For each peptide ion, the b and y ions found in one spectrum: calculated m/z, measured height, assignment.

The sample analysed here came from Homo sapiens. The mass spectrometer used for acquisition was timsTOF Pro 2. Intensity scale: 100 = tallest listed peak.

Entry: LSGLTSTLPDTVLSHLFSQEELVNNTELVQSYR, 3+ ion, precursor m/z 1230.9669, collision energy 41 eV
1185.115 100 [b22^2]
1660.836 83 [y29^2]
1399.216 70 [b26^2]
1516.272 66 [y26^2]
1234.650 61 [b23^2]
995.516 55 [y8]
371.229 51 [b4]
954.969 50 [y16^2]
660.356 48 [b7]
1109.559 45 [y9]
765.425 40 [y6]
773.440 38 [b8]
894.468 38 [y7]
553.273 30 [y4]
1569.814 30 [b29^2]

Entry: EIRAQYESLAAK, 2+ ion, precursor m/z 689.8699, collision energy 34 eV
489.303 100 [y5]
977.469 99 [b8]
289.187 97 [y3]
618.346 79 [y6]
890.437 77 [b7]
1232.627 62 [b11]
402.271 61 [y4]
761.394 42 [b6]
980.505 38 [y9]
1090.553 34 [b9]
598.331 32 [b5]
1161.590 15 [b10]

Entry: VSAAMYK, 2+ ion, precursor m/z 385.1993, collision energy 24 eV
670.323 100 [y6]
583.291 30 [y5]
512.254 20 [y4]
441.217 12 [y3]
310.176 9 [y2]

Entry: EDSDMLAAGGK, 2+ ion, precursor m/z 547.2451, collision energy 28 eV
403.230 100 [y5]
849.413 74 [y9]
762.381 48 [y8]
647.354 45 [y7]
261.156 39 [y3]
578.176 30 [b5]
245.077 25 [b2]
516.314 22 [y6]
332.109 15 [b3]
890.356 14 [b9]
204.134 14 [y2]
762.297 12 [b7]
691.260 12 [b6]
332.193 12 [y4]
964.440 6 [y10]